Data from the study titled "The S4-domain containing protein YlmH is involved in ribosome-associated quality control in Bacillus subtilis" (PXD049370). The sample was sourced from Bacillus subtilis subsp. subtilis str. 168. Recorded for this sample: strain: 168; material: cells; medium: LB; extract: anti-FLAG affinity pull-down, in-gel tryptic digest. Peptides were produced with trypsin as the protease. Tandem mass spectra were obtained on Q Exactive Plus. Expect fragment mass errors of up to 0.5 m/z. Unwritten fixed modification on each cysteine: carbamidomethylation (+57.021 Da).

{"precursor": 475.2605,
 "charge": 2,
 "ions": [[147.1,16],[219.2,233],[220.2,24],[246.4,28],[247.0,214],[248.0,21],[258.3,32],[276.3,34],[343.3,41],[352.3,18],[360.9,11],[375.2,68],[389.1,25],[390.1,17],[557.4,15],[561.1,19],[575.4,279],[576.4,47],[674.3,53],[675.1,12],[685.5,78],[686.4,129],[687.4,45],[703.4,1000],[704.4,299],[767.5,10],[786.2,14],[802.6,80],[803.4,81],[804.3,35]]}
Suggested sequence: FVQWLEK, very strong, 99%
Formula: C47H68N10O11; Precursor mass error: -0.5 ppm; Share of listed intensity explained: 94%; Bonds covered: 6 of 6; Protein: Uncharacterized membrane protein YobI (yobI, O34784); Protein positions: 8-14; Taxon: Bacillus subtilis; Observed mass: 948.506 Da
Interpreted peaks: 147.1 (y1), 219.2 (a2), 247.0 (b2), 258.3 (y2-H2O), 276.3 (y2), 343.3 (y5-H2O++), 375.2 (b3), 389.1 (y3), 575.4 (y4), 576.4 (y4 isotope), 674.3 (b5), 675.1 (b5 isotope), 685.5 (y5-H2O), 686.4 (y5-NH3), 687.4 (y5-NH3 isotope), 703.4 (y5), 704.4 (y5 isotope), 802.6 (y6), 803.4 (b6), 804.3 (b6 isotope)